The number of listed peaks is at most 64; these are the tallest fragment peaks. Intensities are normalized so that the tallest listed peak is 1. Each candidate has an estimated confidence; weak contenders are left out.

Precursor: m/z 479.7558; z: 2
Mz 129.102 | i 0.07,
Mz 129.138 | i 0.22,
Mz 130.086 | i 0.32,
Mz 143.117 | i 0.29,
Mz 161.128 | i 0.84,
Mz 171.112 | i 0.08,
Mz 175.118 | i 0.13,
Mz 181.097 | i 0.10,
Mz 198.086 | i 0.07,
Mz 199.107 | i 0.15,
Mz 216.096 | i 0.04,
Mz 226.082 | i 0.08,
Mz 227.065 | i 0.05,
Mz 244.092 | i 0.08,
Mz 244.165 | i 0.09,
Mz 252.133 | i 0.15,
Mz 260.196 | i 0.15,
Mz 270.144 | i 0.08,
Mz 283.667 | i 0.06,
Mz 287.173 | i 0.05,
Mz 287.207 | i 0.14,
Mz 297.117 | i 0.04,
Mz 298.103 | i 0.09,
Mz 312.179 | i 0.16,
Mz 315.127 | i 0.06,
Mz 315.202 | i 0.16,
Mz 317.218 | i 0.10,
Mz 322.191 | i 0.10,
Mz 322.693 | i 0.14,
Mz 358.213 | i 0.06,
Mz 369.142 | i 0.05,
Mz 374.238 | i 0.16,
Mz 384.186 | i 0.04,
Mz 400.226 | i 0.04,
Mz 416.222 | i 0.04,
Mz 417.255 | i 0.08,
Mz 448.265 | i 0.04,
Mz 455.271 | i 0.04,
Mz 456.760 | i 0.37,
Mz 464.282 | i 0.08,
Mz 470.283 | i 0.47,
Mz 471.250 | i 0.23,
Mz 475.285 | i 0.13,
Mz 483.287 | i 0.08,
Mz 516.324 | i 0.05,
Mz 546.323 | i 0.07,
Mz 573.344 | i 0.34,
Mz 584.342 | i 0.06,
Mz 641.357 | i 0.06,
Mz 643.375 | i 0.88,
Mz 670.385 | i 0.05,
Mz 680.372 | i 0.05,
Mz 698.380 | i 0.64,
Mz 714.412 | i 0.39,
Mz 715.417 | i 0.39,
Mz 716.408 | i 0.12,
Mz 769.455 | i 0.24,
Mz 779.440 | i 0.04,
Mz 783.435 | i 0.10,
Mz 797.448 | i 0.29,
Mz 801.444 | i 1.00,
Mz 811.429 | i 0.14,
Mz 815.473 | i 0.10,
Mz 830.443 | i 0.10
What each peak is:
y1+: 175.118
y3+: 417.255
y4+: 516.324
y5+: 573.344
y5++: 287.173
y6++: 322.693
y7+: 715.417
y7++: 358.213
y8+: 830.443
b2+: 244.092
b3+: 315.127
y3-NH3+: 400.226
b2-H2O+: 226.082
b2-NH3+: 227.065
b3-H2O+: 297.117
b3-NH3+: 298.103
b4-NH3+: 369.142
b8-NH3++: 384.186
a2+: 216.096
Matches:
1. QDAAGVNKR [99%]
Mass error: -2.2 ppm
Explained intensity: 17%
Observed mass: 957.497 Da
Termini: one end was not made by the enzyme
Order not shown by the fragments: N7-K8

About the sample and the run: The enzyme used for digestion was trypsin. MS2 spectra: HCD, acquired on Orbitrap Exploris 480.